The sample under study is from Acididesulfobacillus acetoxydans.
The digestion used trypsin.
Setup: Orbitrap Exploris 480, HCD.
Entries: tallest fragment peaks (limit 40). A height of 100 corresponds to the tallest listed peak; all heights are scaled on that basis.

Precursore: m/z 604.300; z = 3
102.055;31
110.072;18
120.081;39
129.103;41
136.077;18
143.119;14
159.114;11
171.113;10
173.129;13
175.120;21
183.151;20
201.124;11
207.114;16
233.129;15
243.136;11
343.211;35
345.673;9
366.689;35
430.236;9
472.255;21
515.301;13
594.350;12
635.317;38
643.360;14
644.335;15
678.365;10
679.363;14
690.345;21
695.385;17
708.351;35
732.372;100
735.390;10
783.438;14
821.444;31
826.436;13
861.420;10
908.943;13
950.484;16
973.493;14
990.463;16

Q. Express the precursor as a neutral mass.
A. The neutral mass is 1809.878 Da, from (m/z − 1.00728) × 3.

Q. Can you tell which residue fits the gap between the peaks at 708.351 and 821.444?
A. The spacing of 113.093 matches leucine or isoleucine (L/I), whose residue mass is 113.084.

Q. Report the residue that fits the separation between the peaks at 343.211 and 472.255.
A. The spacing of 129.044 matches glutamate (E), whose residue mass is 129.043.

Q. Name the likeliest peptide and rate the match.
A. PSHWSLIEEPYEPAR
Probability: 0.99

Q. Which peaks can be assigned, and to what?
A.
m/z 175.120: y1
m/z 343.211: y3
m/z 472.255: y4
m/z 635.317: y5
m/z 732.372: y6
m/z 366.689: y6++
m/z 861.420: y7
m/z 990.463: y8
m/z 708.351: b6
m/z 821.444: b7
m/z 950.484: b8
m/z 690.345: b6-H2O
m/z 345.673: b6-H2O++
m/z 173.129: int(SL-CO)
m/z 201.124: int(SL)
m/z 243.136: int(IE)
m/z 102.055: imm(E)
m/z 110.072: imm(H)
m/z 136.077: imm(Y)

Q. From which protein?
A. Adenosylcobinamide kinase (DEACI_2454, A0A8S0Y384), residues 55 to 69.